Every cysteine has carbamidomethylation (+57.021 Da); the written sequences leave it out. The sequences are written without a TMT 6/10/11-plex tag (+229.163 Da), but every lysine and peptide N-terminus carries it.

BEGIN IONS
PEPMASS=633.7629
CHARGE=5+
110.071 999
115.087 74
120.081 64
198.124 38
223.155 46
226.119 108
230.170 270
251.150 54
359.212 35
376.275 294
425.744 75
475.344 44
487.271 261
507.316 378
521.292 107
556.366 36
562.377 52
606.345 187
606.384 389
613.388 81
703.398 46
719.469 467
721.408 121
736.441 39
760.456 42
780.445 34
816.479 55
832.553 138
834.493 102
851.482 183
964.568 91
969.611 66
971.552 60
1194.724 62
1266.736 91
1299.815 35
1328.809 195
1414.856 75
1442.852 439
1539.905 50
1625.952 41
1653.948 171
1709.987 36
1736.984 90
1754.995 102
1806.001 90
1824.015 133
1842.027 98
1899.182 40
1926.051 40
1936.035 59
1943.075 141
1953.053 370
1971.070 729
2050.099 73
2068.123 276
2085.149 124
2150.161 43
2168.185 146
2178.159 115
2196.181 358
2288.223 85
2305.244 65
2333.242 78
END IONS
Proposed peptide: YQLSIHKNPNTSEPQHLLVMK (99%)
PTMs: only the fixed ones; Formula: C134[13C]12H237N34[15N]3O38S; Theoretical neutral mass: 3163.7785 Da; Precursor error: -0.1 ppm; Explained intensity: 80%; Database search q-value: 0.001; From protein: Sodium/potassium-transporting ATPase subunit alpha-1 (ATP1A1, P05023); Position in protein: 488-508; Species: Homo sapiens; Neutral mass: 3163.778 Da
Fragment annotation: 376.275 [y1] | 507.316 [y2] | 606.384 [y3] | 719.469 [y4] | 832.553 [y5] | 969.611 [y6] | 1194.724 [y8] | 521.292 [b2] | 721.408 [b4] | 834.493 [b5] | 971.552 [b6] | 1328.809 [b7] | 1442.852 [b8] | 1539.905 [b9] | 1653.948 [b10] | 1754.995 [b11] | 1842.027 [b12] | 1971.070 [b13] | 2068.123 [b14] | 2196.181 [b15] | 2333.242 [b16] | 703.398 [b4-H2O] | 816.479 [b5-H2O] | 1736.984 [b11-H2O] | 1824.015 [b12-H2O] | 1953.053 [b13-H2O] | 2050.099 [b14-H2O] | 2178.159 [b15-H2O] | 1414.856 [a8] | 1625.952 [a10] | 1943.075 [a13] | 2168.185 [a15] | 2305.244 [a16] | 198.124 [internal-PQ-CO] | 223.155 [internal-IH-CO] | 226.119 [internal-PQ] | 251.150 [internal-IH] | 110.071 [imm(H)] | 230.170 [whole tag]

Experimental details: The sample comes from Homo sapiens. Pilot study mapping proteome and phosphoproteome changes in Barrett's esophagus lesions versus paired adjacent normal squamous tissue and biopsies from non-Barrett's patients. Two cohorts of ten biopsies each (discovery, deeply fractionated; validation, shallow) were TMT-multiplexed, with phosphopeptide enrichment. Sample details: material: esophageal biopsy; multiplexed: Barrett's esophagus, paired adjacent normal and non-Barrett's control biopsies. Digested with trypsin. What were the spectra measured on? Q Exactive HF-X. The software merged each recognised isotope cluster into one peak at charge 1.